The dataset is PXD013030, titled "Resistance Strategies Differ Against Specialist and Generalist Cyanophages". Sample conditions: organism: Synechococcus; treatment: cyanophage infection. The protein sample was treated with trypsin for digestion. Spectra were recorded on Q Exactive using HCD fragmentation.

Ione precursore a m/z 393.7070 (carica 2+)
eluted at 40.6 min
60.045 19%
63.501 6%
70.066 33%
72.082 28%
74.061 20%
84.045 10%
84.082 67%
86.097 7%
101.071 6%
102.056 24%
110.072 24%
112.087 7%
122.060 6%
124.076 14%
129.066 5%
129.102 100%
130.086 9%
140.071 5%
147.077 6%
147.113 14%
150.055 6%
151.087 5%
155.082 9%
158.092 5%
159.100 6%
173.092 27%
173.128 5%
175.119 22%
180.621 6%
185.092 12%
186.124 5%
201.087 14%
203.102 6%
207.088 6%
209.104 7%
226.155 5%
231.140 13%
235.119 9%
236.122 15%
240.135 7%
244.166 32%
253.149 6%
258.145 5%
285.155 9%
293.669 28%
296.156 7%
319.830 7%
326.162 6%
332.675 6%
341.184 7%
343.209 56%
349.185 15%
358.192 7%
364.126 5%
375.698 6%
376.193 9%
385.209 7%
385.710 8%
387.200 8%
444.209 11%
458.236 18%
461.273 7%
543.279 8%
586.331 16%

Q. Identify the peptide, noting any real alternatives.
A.
1. AEKDPAR, 90%

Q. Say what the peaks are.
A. imm(P) = 70.066 | imm(E-18) = 84.045 | imm(K-17) = 84.082 | imm(E) = 102.056 | imm(R-17) = 112.087 | y1-17 = 158.092 | a2 = 173.092 | y1 = 175.119 | b2 = 201.087 | y5-17^2+ = 285.155 | y5^2+ = 293.669 | internal KDP = 341.184 | y3 = 343.209 | y6-18^2+ = 349.185 | y6^2+ = 358.192 | b4 = 444.209 | y4 = 458.236 | y5 = 586.331

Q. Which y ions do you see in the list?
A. y1, y3, y4, y5 and y6.

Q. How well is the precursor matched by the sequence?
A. Calc. m/z 393.7089, error -4.7 ppm.